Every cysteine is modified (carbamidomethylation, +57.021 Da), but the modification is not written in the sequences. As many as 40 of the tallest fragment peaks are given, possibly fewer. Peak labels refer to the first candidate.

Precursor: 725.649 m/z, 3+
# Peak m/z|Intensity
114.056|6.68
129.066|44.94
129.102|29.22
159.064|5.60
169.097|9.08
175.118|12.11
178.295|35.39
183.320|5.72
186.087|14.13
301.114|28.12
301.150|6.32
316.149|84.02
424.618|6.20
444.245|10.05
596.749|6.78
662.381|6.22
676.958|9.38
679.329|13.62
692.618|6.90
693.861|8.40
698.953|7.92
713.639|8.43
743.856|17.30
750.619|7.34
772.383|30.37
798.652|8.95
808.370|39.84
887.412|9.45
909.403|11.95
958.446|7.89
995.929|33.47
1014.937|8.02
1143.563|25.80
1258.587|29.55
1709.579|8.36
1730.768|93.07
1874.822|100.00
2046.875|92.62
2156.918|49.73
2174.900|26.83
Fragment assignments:
  316.149 y3
  444.245 y4
  772.383 y8
  887.412 y9
  958.446 y10
  1143.563 y12
  1258.587 y13
  679.329 y14^2+
  743.856 y15^2+
  808.370 y16^2+
  1730.768 y17
  909.403 y18^2+
  1874.822 y19
  2046.875 y21
  129.066 b2
  186.087 b3
  301.114 b4
  1014.937 y21-18^2+
  169.097 internal-PA
  301.150 internal-DGK
Interpretation: GAGDGSDEEVDGKADGAEAKPAE
Probability correct: 0.99
Modified residues: none | Calculated monoisotopic mass: 2173.9247 Da | Matched intensity: 70% | Cleavages seen: 15 of 22 | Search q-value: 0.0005 | Stretches of unproven order: G1-A2, G12-K13, G16-A19, P21-E23

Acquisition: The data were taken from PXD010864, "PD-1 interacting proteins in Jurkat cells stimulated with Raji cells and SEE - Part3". The specimen is from Homo sapiens. Conditions of this sample: strain: Jurkat T cells with Raji B cells; material: cell lysate; extract: Strep-Tactin affinity purification of PD-1 complexes. Enzyme: trypsin. The mass spectrometer was Orbitrap Fusion Lumos. The software merged each recognised isotope cluster into one peak at charge 1.